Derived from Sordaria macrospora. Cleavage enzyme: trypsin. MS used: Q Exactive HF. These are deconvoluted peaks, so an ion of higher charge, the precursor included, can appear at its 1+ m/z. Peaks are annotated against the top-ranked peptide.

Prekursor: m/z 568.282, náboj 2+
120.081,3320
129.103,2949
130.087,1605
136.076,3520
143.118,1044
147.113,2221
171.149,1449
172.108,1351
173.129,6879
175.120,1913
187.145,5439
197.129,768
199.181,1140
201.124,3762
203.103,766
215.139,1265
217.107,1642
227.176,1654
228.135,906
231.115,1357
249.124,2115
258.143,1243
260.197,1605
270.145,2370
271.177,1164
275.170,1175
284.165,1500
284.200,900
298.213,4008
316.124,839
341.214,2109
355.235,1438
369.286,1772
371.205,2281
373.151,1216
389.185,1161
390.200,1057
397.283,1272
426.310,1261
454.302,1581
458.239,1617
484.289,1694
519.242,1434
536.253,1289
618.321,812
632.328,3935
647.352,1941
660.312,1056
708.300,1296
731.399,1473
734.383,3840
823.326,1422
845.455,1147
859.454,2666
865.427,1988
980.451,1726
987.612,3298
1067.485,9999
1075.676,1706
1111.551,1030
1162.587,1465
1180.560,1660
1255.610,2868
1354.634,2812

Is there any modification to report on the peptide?
None.

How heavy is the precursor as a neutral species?
The value is 1134.549 Da, the product of (m/z − 1.00728) and 2.

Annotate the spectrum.
120.081 is imm F, 129.103 is y1-H2O+, 130.087 is y1-NH3+, 147.113 is y1+, 249.124 is a2+, 258.143 is y2-NH3+, 275.170 is y2+, 373.151 is b4-H2O+, 390.200 is y3+, 519.242 is y4+, 632.328 is y5+, 859.454 is y8+

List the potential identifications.
EFGGIIEDQK
Chance of being right: 99%

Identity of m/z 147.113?
The ion observed at m/z 147.113 is y1+. It represents the last residue (K), charge 1+.

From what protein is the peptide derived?
Glutathione S-transferase omega-like 2 (SMACR_01776, A0A8S9A670), residues 238 to 247.

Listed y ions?
y1, y2, y3, y4, y5 and y8.

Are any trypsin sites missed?
Missed cleavages: none.